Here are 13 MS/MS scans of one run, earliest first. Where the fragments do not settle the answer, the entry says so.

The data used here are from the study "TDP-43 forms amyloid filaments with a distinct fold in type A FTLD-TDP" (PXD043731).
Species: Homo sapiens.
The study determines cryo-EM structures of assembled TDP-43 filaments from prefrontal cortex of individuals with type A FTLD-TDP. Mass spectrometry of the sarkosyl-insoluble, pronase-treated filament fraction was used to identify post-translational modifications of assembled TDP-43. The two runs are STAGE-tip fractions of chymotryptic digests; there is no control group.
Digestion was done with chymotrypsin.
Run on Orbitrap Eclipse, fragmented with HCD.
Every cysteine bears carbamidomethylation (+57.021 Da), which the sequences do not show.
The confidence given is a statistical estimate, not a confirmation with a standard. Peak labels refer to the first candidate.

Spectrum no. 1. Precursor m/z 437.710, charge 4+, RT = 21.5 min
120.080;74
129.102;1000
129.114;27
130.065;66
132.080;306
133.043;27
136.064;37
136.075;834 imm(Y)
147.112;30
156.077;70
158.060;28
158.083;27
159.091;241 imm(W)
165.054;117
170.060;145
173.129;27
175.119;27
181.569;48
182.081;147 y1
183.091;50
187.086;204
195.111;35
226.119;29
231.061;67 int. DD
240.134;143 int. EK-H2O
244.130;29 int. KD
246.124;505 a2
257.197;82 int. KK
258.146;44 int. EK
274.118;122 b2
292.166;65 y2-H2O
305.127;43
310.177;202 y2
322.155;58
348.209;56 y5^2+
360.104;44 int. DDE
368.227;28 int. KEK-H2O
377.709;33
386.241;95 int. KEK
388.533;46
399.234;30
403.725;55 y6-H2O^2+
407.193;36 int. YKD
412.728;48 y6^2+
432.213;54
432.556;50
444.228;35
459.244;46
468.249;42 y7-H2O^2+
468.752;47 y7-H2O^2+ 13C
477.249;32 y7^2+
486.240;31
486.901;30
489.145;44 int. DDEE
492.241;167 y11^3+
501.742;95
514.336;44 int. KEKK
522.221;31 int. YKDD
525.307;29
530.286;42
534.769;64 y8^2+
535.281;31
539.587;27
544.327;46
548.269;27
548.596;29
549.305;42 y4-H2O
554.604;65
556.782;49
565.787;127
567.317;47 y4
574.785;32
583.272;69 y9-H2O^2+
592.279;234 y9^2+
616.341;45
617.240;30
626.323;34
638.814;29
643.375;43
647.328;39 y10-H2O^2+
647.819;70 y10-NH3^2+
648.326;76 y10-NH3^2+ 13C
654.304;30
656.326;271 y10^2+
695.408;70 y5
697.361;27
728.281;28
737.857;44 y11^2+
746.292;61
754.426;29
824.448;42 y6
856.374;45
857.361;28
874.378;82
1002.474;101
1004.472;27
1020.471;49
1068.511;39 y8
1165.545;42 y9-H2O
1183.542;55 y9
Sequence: SWYKDDEEKEKKY
Match confidence: 0.99
Modified residues: none; Theoretical neutral mass: 1746.8101 Da; Bond coverage: 10 of 12; Measured neutral mass: 1746.811 Da; Residues whose order the peaks leave open: S1-W2, E10-K11

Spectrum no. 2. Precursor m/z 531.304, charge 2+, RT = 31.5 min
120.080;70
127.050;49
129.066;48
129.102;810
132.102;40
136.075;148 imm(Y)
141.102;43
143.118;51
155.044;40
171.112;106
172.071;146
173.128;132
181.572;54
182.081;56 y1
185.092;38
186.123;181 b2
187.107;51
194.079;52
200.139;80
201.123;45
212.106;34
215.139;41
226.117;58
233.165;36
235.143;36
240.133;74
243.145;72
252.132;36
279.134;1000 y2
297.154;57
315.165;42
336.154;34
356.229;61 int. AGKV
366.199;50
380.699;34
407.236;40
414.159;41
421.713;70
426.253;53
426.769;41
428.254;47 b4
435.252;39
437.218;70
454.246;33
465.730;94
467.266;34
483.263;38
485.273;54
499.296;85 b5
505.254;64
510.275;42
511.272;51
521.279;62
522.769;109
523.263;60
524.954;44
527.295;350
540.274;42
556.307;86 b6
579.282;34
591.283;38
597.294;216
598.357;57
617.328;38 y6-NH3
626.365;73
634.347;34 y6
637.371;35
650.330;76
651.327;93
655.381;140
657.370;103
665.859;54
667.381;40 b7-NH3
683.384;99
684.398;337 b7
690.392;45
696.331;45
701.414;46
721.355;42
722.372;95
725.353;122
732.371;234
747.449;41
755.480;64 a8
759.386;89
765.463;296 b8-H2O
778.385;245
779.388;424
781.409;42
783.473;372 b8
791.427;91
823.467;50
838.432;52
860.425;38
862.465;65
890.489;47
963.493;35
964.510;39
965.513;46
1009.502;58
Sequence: KGIEAGKVPY
Match confidence: 0.95
Modified residues: none; Theoretical neutral mass: 1060.5917 Da; Bond coverage: 7 of 9; Measured neutral mass: 1060.593 Da; Residues whose order the peaks leave open: K1-G2, I3-E4

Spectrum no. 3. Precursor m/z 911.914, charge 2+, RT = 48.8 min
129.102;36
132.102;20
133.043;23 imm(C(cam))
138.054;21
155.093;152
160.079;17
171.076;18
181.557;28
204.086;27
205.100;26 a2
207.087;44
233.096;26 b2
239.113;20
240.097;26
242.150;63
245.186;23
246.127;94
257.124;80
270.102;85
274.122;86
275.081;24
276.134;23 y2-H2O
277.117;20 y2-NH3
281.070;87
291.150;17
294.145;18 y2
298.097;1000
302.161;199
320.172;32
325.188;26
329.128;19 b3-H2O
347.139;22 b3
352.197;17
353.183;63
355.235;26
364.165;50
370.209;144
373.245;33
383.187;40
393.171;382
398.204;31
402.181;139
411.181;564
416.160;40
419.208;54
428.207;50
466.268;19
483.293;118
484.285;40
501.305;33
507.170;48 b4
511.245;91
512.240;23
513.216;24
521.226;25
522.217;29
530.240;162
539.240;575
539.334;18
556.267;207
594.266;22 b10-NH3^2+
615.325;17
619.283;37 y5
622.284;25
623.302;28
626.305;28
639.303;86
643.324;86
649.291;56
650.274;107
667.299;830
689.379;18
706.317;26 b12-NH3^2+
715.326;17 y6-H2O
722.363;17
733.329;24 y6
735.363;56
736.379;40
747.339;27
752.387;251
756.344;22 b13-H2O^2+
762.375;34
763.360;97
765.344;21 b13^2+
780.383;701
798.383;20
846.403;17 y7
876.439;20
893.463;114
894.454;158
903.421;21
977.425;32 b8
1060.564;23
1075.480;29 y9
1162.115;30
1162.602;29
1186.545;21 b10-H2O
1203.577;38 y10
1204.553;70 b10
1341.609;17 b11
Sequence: MTNCIKNDLNHSTQF
Match confidence: 0.90
Modified residues: only the fixed ones; Theoretical neutral mass: 1821.8138 Da; Bond coverage: 10 of 14; Measured neutral mass: 1821.813 Da; Residues whose order the peaks leave open: M1-T2, N7-D8, S12-T13, Q14-F15

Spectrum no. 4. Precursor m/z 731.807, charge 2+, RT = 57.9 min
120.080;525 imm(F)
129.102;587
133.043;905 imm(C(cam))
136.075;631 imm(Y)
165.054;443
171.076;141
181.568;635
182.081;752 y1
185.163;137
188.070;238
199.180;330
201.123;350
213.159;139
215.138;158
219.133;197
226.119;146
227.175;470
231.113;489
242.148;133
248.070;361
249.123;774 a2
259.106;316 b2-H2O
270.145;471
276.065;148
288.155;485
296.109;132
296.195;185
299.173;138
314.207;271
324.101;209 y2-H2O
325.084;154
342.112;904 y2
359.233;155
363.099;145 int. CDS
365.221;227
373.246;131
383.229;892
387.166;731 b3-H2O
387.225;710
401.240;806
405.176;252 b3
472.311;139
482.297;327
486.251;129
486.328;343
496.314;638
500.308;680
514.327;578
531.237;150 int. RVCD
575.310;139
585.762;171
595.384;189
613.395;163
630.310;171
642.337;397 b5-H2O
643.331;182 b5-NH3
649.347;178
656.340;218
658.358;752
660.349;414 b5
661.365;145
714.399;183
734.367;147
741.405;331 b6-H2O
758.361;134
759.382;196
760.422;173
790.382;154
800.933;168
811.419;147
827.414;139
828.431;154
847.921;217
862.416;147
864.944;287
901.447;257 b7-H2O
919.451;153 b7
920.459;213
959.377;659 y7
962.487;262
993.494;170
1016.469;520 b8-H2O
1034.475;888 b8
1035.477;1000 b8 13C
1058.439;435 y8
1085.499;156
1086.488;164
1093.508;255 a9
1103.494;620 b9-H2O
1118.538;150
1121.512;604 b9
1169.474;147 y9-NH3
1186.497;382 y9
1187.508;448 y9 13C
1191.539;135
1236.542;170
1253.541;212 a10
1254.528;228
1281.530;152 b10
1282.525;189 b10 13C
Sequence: EFQVRVCDSCY
Match confidence: 0.99
Modified residues: only the fixed ones; Theoretical neutral mass: 1461.6017 Da; Bond coverage: 8 of 10; Measured neutral mass: 1461.599 Da; Residues whose order the peaks leave open: E1-F2, V6-C7

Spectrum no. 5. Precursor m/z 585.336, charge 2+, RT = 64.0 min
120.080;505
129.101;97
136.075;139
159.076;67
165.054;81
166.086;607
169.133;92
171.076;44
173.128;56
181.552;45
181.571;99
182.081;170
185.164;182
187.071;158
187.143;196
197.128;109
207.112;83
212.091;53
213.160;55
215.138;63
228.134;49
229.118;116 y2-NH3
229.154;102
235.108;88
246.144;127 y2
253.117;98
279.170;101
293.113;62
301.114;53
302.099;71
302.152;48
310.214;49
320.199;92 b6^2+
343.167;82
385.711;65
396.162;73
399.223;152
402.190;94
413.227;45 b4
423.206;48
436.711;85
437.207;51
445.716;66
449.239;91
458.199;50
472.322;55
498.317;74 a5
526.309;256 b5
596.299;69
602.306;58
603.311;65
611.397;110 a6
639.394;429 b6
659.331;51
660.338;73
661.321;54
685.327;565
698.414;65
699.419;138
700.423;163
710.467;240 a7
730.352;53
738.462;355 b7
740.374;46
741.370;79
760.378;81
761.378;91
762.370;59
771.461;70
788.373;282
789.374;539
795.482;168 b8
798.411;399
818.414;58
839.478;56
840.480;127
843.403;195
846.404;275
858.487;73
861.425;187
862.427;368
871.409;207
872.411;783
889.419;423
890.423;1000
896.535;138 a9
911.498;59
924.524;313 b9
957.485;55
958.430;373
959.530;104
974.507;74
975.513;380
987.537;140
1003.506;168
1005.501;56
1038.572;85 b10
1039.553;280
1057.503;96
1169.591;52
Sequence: RAANILVGENL
Match confidence: 0.90
Modified residues: none; Theoretical neutral mass: 1168.6564 Da; Bond coverage: 7 of 10; Measured neutral mass: 1168.657 Da; Residues whose order the peaks leave open: R1-N4
Probably mixed in: VQARDDILNGSHPVSF (3+, m/z 585.63): y1 166.086, b2 228.134, y2 253.117, y4 449.239, b6 685.327, y7 730.352, b7 798.411, b8 911.498, y9 957.485, b11 1169.591

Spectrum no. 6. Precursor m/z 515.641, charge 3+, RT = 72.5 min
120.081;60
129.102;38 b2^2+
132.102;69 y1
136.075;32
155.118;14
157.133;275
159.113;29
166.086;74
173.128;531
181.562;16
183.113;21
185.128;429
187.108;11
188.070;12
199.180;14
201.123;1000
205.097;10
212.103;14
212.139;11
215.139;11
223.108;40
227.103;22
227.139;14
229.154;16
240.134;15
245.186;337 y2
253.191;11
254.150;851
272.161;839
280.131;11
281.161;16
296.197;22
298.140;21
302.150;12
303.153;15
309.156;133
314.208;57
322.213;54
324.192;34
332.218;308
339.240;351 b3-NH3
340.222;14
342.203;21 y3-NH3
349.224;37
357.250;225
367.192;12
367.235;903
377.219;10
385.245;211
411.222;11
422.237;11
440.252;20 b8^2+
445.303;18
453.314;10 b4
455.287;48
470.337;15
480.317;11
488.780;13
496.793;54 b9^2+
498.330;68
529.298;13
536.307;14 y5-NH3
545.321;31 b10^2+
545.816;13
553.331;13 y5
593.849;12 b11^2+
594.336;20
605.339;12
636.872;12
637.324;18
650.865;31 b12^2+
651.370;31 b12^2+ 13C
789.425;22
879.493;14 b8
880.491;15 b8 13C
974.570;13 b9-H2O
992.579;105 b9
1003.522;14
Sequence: KKVPEPEAIPPNIL
Match confidence: 0.90
Modified residues: none; Theoretical neutral mass: 1543.8974 Da; Bond coverage: 8 of 13; Measured neutral mass: 1543.901 Da; Residues whose order the peaks leave open: V3-P4, E5-A8

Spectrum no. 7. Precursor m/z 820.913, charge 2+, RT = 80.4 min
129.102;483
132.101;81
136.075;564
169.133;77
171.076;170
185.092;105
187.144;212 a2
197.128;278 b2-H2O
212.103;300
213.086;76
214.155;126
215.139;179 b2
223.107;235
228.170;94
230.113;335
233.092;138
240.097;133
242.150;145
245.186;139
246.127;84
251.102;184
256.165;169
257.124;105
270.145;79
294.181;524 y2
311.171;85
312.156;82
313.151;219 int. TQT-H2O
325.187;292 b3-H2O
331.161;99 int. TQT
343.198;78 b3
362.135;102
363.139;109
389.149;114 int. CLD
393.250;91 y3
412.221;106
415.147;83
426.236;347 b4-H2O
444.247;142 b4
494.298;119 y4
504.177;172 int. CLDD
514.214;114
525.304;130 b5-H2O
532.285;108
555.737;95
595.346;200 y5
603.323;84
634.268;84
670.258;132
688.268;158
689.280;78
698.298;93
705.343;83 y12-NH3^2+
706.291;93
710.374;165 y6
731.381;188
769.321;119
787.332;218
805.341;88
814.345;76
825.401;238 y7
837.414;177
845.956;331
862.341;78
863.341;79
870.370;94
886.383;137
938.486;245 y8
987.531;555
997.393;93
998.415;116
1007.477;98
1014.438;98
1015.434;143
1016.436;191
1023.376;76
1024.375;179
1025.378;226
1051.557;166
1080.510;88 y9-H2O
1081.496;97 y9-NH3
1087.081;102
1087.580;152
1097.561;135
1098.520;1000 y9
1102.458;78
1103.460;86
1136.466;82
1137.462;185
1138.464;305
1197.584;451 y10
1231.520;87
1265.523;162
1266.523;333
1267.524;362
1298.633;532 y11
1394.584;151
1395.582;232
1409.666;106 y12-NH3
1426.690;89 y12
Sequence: LTQTVCLDDTTVKF
Match confidence: 0.99
Modified residues: only the fixed ones; Theoretical neutral mass: 1639.8127 Da; Bond coverage: 11 of 13; Measured neutral mass: 1639.811 Da; Residues whose order the peaks leave open: L1-T2, K13-F14

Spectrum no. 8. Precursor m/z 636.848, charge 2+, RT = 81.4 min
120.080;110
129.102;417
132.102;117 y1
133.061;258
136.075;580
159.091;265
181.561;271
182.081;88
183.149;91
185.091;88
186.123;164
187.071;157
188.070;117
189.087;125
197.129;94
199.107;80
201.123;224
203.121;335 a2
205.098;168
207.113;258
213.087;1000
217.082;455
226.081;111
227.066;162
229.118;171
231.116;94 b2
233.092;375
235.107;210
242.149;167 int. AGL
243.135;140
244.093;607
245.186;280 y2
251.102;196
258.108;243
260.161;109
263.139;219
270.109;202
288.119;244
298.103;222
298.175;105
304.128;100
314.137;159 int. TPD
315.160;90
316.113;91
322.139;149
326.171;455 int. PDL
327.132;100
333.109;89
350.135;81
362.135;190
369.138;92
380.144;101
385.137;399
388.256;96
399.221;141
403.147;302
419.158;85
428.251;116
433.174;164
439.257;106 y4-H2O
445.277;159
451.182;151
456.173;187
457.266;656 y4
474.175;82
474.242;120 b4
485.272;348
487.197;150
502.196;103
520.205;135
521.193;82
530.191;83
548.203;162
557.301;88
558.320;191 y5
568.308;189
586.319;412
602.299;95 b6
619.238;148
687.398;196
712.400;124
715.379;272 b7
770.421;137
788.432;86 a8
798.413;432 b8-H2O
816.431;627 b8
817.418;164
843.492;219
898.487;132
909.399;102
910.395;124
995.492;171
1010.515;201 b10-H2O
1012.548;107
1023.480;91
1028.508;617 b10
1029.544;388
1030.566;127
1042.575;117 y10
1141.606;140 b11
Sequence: MVKDAGLTPDLL
Match confidence: 0.99
Modified residues: none; Theoretical neutral mass: 1271.6795 Da; Bond coverage: 7 of 11; Measured neutral mass: 1271.681 Da; Residues whose order the peaks leave open: M1-V2, K3-D4, A5-G6, P9-D10
Probably mixed in: DQWGVELGKQL (2+, m/z 636.83): b2 244.093, y2 260.161, y3 388.256, y4 445.277, b4 487.197, y8 843.492

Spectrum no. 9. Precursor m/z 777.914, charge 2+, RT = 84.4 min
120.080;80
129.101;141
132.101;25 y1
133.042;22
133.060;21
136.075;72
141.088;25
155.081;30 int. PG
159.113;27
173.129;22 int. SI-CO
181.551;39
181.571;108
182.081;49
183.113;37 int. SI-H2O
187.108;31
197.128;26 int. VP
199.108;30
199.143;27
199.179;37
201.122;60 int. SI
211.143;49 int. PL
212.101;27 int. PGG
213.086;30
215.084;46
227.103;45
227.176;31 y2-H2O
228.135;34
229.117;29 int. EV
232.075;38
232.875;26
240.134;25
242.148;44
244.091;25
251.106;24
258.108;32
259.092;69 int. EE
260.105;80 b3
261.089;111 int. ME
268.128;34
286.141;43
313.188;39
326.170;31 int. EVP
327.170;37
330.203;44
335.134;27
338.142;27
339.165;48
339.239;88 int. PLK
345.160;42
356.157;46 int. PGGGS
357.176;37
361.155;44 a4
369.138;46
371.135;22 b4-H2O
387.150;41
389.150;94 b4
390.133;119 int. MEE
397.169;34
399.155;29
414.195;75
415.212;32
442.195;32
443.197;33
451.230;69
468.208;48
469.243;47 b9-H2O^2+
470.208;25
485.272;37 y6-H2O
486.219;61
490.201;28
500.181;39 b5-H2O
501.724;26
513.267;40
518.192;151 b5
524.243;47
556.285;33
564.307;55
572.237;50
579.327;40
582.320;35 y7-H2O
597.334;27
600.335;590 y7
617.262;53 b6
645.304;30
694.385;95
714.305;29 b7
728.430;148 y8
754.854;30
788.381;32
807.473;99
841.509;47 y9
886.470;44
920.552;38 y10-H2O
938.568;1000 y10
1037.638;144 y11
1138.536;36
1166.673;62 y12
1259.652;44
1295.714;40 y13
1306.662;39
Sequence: GAMEEVPLKPGGGSIL
Match confidence: 0.99
Modified residues: none; Theoretical neutral mass: 1553.8123 Da; Bond coverage: 8 of 15; Measured neutral mass: 1553.813 Da; Residues whose order the peaks leave open: G1-M3, P10-I15

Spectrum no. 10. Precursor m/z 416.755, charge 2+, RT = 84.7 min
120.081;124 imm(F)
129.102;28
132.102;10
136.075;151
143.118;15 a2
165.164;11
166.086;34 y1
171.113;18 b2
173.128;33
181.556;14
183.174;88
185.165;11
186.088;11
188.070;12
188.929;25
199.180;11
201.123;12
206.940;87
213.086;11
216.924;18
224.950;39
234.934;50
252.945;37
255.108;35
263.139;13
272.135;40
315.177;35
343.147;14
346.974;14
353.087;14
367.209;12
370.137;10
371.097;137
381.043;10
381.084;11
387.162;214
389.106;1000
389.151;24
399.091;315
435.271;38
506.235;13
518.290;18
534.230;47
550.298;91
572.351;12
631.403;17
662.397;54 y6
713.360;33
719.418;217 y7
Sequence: LGGLRIGF
Match confidence: 0.65
Measured neutral mass: 831.495 Da

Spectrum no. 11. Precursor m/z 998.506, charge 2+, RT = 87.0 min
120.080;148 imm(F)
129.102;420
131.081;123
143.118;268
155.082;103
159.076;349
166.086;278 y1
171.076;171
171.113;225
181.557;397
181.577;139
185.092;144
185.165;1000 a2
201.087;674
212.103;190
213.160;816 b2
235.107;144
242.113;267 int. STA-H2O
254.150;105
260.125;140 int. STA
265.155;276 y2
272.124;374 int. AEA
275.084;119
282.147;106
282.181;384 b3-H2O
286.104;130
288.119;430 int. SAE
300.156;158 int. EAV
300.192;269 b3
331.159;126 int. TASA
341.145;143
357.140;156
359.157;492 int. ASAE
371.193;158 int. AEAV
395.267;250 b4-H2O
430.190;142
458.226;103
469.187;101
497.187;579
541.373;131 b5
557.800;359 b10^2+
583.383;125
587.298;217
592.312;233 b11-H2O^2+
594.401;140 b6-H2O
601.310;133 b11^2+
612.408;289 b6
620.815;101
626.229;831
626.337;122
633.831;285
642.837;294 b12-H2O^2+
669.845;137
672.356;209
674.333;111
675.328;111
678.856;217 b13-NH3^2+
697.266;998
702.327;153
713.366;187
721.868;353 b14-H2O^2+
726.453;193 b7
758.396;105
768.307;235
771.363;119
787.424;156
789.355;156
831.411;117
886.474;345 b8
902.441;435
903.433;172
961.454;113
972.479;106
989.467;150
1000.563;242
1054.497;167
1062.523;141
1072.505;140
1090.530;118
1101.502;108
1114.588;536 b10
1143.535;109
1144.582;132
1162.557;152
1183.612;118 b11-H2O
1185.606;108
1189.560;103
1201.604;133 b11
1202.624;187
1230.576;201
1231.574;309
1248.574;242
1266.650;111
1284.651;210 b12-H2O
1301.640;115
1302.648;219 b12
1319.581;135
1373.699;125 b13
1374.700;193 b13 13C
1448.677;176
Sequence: VISIKANCIDSTASAEAVF
Match confidence: 0.99
Modified residues: only the fixed ones; Theoretical neutral mass: 1994.9983 Da; Bond coverage: 12 of 18; Measured neutral mass: 1994.997 Da; Residues whose order the peaks leave open: V1-I2, I4-K5, I9-D10, S14-A17

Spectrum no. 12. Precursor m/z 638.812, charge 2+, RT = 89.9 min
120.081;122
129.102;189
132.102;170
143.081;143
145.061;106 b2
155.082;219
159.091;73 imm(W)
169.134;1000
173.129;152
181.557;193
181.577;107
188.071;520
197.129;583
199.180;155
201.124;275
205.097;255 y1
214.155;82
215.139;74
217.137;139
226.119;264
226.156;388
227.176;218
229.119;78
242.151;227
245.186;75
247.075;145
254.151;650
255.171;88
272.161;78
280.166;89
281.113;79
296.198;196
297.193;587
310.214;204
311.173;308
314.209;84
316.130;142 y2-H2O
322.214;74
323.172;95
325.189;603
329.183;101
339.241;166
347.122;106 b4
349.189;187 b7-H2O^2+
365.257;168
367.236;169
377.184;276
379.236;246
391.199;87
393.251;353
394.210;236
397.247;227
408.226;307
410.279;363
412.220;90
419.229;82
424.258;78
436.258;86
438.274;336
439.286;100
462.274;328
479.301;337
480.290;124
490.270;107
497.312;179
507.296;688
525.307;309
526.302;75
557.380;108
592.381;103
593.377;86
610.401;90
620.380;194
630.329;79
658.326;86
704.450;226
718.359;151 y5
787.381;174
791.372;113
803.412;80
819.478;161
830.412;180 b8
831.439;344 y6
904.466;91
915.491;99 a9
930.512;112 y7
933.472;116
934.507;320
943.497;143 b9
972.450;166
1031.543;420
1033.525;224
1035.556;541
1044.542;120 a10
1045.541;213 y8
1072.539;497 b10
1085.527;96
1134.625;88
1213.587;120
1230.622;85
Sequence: SGSDVIRDLEW
Match confidence: 0.90
Modified residues: none; Theoretical neutral mass: 1275.6095 Da; Bond coverage: 8 of 10; Measured neutral mass: 1275.609 Da; Residues whose order the peaks leave open: S1-G2, R7-D8
Probably mixed in: AAVTDDFGRVIL (2+, m/z 638.85): y1 132.102, b2 143.081, b3 242.151, y2 245.186, y5 557.380, y6 704.450, y7 819.478, y8 934.507, y9 1035.556, y10 1134.625

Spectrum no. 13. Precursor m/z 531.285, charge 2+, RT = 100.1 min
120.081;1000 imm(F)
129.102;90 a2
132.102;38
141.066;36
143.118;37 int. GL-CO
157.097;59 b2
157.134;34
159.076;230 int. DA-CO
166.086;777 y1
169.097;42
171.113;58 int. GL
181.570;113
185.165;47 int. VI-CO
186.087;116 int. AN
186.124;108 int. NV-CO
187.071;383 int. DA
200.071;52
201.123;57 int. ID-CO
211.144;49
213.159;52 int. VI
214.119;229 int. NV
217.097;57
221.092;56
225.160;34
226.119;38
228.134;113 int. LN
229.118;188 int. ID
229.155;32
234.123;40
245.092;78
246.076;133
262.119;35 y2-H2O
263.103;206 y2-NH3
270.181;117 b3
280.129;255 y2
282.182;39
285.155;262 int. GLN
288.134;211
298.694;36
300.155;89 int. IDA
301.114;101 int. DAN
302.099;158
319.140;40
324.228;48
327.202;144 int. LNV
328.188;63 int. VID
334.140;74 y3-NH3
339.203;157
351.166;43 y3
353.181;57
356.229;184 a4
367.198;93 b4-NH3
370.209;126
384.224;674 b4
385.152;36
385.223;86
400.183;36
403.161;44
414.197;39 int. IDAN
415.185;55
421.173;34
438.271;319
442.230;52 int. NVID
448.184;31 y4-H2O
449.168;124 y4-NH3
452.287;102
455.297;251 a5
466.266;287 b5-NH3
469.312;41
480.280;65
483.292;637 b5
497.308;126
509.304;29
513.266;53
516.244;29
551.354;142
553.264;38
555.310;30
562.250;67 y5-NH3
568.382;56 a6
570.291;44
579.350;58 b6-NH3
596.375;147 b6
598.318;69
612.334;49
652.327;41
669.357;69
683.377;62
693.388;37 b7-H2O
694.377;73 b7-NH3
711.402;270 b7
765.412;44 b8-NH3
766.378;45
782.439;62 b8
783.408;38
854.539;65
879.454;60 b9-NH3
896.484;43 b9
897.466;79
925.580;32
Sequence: VGLNVIDANF
Match confidence: 0.99
Modified residues: none; Theoretical neutral mass: 1060.5553 Da; Bond coverage: 8 of 9; Measured neutral mass: 1060.555 Da; Residues whose order the peaks leave open: V1-G2